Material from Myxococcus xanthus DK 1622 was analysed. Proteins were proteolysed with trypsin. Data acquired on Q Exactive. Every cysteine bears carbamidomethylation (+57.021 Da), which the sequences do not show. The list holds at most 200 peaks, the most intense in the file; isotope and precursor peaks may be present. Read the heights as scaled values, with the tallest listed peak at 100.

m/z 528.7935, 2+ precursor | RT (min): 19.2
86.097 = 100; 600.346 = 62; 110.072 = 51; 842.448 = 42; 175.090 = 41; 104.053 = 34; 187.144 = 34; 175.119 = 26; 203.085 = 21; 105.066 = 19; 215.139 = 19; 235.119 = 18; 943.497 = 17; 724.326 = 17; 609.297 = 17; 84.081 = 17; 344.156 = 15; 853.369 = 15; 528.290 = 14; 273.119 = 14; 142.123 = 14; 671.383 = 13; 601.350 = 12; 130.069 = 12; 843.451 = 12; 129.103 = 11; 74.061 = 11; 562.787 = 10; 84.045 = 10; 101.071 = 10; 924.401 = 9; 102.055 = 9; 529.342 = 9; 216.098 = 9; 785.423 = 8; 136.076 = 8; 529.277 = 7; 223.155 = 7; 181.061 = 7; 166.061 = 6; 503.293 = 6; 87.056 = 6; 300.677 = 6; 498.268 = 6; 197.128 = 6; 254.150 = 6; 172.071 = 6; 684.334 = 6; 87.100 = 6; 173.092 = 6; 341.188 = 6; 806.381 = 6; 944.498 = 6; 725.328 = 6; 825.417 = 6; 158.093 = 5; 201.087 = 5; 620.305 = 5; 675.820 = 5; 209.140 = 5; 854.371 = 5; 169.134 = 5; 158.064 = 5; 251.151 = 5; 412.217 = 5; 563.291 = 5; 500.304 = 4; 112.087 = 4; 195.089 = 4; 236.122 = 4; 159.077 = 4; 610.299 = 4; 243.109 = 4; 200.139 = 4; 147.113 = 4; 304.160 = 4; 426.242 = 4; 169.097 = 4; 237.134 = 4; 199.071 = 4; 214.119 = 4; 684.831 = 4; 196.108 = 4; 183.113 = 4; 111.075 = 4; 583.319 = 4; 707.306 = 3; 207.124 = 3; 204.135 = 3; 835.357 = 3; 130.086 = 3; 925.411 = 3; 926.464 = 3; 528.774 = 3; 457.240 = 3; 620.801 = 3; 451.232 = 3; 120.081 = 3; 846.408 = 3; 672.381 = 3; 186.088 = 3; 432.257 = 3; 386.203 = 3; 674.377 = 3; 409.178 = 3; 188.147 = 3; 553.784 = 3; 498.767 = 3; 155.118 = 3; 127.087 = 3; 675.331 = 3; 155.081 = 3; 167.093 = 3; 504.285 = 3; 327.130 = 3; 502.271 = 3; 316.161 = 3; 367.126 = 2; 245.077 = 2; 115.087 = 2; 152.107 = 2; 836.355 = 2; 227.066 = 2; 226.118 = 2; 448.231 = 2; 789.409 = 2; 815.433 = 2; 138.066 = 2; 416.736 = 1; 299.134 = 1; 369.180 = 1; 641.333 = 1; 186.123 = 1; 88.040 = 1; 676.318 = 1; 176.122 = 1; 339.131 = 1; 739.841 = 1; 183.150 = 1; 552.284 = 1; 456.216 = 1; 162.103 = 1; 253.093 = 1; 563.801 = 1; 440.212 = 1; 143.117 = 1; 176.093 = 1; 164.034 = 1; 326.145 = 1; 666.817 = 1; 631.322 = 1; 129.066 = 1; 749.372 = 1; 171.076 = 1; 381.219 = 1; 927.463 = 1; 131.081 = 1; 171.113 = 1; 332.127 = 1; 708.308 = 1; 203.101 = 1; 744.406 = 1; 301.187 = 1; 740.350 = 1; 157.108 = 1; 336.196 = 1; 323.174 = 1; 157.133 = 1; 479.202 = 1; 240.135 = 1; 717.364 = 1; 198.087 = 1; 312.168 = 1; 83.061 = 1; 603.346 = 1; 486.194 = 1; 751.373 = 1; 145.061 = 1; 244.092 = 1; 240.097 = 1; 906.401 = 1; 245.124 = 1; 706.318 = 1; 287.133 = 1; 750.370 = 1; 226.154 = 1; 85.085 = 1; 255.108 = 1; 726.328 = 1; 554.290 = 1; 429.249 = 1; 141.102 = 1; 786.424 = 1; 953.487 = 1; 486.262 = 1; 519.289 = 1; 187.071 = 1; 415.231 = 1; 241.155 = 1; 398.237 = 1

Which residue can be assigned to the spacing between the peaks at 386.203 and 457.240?
Between the peaks lies a gap of 71.037, matching alanine (A), for which the residue mass is 71.037.

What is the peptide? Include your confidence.
ITGNAPASGLR
Reliability: near certain
Competing matches: n/a

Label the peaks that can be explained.
86.097 is immonium L/I | 600.346 is y6 | 842.448 is y9 | 187.144 is a2 | 175.119 is y1 | 215.139 is b2 | 943.497 is y10 | 344.156 is int. TGNA | 273.119 is int. TGN | 671.383 is y7 | 601.350 is y6+i | 843.451 is y9+i | 74.061 is immonium T | 216.098 is int. ASG | 785.423 is y8 | 503.293 is y5 | 87.056 is immonium N | 300.677 is y6²⁺ | 197.128 is b2-H2O | 254.150 is b3-H2O | 87.100 is immonium L/I+i | 944.498 is y10+i | 825.417 is y9-NH3 | 158.093 is y1-NH3 | 112.087 is immonium R-NH3 | 243.109 is int. GNA | 583.319 is y6-NH3 | 926.464 is y10-NH3 | 457.240 is b5 | 672.381 is y7+i | 432.257 is y4 | 386.203 is b4 | 188.147 is a2+i | 369.180 is b4-NH3 | 176.122 is y1+i | 440.212 is b5-NH3 | 927.463 is y10-NH3+i | 157.108 is y1-H2O | 336.196 is y7²⁺ | 240.135 is int. APA | 198.087 is int. ASG-H2O | 751.373 is b9-H2O | 255.108 is int. TGN-H2O | 786.424 is y8+i | 486.262 is y5-NH3 | 415.231 is y4-NH3
Probably mixed in: MAEDGTFER (2+), giving 203.085 is b2 | 304.160 is y2 | 332.127 is b3 | 451.232 is y3 | 609.297 is y5 | 724.326 is y6 | 853.369 is y7 | 924.401 is y8